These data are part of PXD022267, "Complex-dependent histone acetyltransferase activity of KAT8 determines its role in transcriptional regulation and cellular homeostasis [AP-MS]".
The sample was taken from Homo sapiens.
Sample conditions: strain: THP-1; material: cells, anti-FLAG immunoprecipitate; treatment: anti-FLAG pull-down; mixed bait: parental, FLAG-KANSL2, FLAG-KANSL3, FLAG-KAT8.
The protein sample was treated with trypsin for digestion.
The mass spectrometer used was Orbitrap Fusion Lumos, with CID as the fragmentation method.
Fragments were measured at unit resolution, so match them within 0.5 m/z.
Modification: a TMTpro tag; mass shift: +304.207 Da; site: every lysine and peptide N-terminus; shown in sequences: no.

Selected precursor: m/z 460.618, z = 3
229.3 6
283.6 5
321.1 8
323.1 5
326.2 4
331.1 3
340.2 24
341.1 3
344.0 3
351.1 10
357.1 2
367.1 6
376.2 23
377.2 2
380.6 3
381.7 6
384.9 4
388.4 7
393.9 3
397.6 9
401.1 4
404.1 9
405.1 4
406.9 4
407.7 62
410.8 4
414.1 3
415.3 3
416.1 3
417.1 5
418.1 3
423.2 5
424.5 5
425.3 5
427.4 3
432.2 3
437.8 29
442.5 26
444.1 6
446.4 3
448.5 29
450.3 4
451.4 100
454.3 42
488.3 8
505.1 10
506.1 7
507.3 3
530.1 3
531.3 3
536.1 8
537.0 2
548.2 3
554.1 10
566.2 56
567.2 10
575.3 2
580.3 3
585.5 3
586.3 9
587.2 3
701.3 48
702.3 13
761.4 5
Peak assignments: {"y(1) +K": 451.4, "y(2) +D": 566.2, "y(3)++ +L": 340.2, "y(4)++ +D": 397.6, "y(5)++ +L": 454.3, "b(1) +A": 376.2, "b(3) +PL": 586.3, "b(4) +D": 701.3, "b(4)++": 351.1, "b(5)++ +L": 407.7, "y(2)-H2O": 548.2, "b(1) 13C": 377.2, "y(2) 13C": 567.2, "b(3) 13C": 587.2, "b(4) 13C": 702.3}
Best match: APLDLDK - high, 99%
Modifications: only the fixed ones | Explained intensity: 58% | Backbone bonds with an ion: 6 of 6 | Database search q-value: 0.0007 | Protein: Serine/threonine-protein phosphatase 6 catalytic subunit (PPP6C, O00743) | Measured neutral mass: 1378.832 Da